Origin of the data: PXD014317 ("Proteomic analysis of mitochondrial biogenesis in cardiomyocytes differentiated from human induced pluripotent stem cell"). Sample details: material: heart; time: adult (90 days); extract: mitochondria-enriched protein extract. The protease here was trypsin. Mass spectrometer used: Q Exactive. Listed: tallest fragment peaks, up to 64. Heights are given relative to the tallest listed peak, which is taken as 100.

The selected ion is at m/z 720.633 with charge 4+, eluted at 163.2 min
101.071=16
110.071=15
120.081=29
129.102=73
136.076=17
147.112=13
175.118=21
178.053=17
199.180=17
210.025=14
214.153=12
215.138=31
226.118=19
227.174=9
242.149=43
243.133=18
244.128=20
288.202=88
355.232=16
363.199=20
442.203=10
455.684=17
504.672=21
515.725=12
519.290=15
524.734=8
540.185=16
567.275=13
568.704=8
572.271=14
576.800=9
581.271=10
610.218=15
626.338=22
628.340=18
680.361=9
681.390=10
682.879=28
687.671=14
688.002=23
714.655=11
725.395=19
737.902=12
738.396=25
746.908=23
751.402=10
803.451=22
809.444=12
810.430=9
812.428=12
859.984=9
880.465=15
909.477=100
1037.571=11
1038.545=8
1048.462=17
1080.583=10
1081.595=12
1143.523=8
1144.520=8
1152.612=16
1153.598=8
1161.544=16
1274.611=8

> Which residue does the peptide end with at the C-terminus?
The residue is arginine (R).

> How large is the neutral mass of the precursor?
2878.503 Da, which is the difference m/z − 1.00728 multiplied by 4.

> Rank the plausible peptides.
IENM(ox)EDKATLILQIVDKPSPPQDIR - 99%

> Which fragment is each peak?
immonium Q 101.07, y1+ 175.12, internal LI-CO 199.18, internal LQ-CO 214.15, a2+ 215.14, internal PQ 226.12, internal LI 227.17, internal LQ 242.15, b2+ 243.13, internal DK 244.13, y2+ 288.20, internal ILQ 355.23, y6++ 363.20, b9-H2O++ 515.73, y9++ 519.29, b9++ 524.73, b10-H2O++ 572.27, y10++ 576.80, b10++ 581.27, y11++ 626.34, y5+ 628.34, y12++ 682.88, y6+ 725.40, y13-H2O++ 737.90, y13-NH3++ 738.40, y13++ 746.91, b20+++ 751.40, y14++ 803.45, y7+ 812.43, y15++ 859.98, y8+ 909.48, y9+ 1037.57, b9+ 1048.46, b10-H2O+ 1143.52, b10-NH3+ 1144.52, b10+ 1161.54

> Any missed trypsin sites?
1, located after K7.

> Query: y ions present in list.
y1, y2, y5, y6, y7, y8, y9, y10, y11, y12, y13, y14 and y15.

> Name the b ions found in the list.
b2, b9, b10 and b20.

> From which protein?
Myosin-binding protein C, cardiac-type (Mybpc3, O70468, Mus musculus), residues 1045 to 1069.